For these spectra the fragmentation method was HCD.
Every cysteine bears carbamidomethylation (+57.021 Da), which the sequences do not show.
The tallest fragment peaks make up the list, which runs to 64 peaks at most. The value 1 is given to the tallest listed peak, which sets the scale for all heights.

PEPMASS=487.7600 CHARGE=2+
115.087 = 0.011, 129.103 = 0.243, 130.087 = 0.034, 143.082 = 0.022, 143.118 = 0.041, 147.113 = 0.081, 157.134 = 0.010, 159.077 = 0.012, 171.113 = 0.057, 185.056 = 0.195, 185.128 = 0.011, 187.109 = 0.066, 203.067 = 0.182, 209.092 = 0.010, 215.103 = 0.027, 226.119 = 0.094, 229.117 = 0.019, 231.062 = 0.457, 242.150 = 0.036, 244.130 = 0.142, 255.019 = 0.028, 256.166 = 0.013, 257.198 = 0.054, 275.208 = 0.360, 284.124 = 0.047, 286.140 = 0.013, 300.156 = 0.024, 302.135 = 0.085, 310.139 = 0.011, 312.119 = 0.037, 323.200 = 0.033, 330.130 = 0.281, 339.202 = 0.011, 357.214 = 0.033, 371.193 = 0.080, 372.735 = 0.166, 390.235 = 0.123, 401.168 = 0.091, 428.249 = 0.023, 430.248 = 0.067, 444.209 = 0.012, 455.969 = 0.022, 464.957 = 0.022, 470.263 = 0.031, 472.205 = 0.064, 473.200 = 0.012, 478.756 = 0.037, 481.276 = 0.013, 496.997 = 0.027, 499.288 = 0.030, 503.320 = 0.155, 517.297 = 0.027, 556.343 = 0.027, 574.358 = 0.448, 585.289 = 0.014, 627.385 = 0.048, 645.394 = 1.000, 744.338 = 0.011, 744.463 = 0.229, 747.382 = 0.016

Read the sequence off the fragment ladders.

A neutral mass of 973.505 Da follows from the precursor at m/z 487.7600 with charge 2+.

y ladder from the C-terminus, baseline water + proton = 19.018:
y1 147.113: +128.095 = K
y2 275.208: +128.095 = K
y3 390.235: +115.027 = D
y4 503.320: +113.085 = L/I
y5 574.358: +71.038 = A
y6 645.394: +71.036 = A
y7 744.463: +99.069 = V
Subtracting the last y ion from MH+: 230.05 = perhaps D + D

The b ladder begins at 1.007 (a proton) and is read from the N-terminus:
b2 231.062: +230.055 = perhaps D + D
b3 330.130: +99.068 = V
b4 401.168: +71.038 = A
b5 472.205: +71.037 = A
b6 585.289: +113.084 = L/I
Last b ion to MH+ minus water: 371.21 = an unread stretch

Sequence with mass gaps: <230.055>VAALDKK. Leu and Ile weigh the same, so both are written L.

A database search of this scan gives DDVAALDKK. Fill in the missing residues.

- DD: calculated 230.054, observed 230.055
Its calculated mass is 973.508 Da, and the precursor gives 973.505.

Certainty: 90%
Assigned peaks:
115.087,AA-CO internal
129.103,y1-H2O
130.087,y1-NH3
143.082,AA internal
143.118,VA-CO internal
147.113,y1
157.134,AL-CO internal
171.113,VA internal
185.128,AL internal
187.109,DV-CO internal
203.067,a2
215.103,DV internal
229.117,LD internal
231.062,b2
242.150,VAA internal
244.130,DK internal
256.166,AAL internal
257.198,y2-H2O
275.208,y2
286.140,DVA internal
300.156,ALD internal
302.135,a3
312.119,b3-H2O
323.200,y6²⁺
330.130,b3
357.214,LDK internal
371.193,AALD internal
372.735,y7²⁺
390.235,y3
401.168,b4
428.249,ALDK internal
430.248,y8²⁺
444.209,a5
472.205,b5
478.756,prec-H2O²⁺
503.320,y4
556.343,y5-H2O
574.358,y5
585.289,b6
627.385,y6-H2O
645.394,y6
744.463,y7